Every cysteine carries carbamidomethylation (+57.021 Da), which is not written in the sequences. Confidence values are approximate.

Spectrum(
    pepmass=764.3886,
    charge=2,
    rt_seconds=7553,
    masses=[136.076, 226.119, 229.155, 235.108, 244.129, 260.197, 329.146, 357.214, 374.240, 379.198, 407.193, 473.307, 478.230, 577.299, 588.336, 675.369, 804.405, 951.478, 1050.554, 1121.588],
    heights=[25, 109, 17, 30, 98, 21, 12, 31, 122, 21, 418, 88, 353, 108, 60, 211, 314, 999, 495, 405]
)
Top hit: [+43.0058]-SIYAVFESDVNLK (prob. 90%)
Modifications: carbamylation on the N-terminus; Error: +0.6 ppm; Bond coverage: 10 of 12; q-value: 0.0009; Species: Homo sapiens; Measured neutral mass: 1526.763 Da
Fragment annotation: imm Y = 136.076, b(2)-H2O = 226.119, internal YA = 235.108, b(2) = 244.129, y(2) = 260.197, internal DVN = 329.146, y(3)-NH3 = 357.214, y(3) = 374.240, a(3) = 379.198, b(3) = 407.193, y(4) = 473.307, b(4) = 478.230, b(5) = 577.299, y(5) = 588.336, y(6) = 675.369, y(7) = 804.405, y(8) = 951.478, y(9) = 1050.554, y(10) = 1121.588

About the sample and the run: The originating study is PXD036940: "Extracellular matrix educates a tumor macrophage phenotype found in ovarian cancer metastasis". Derived from Homo sapiens. Proteins were subjected to digestion with trypsin. The measurements were made on Q Exactive.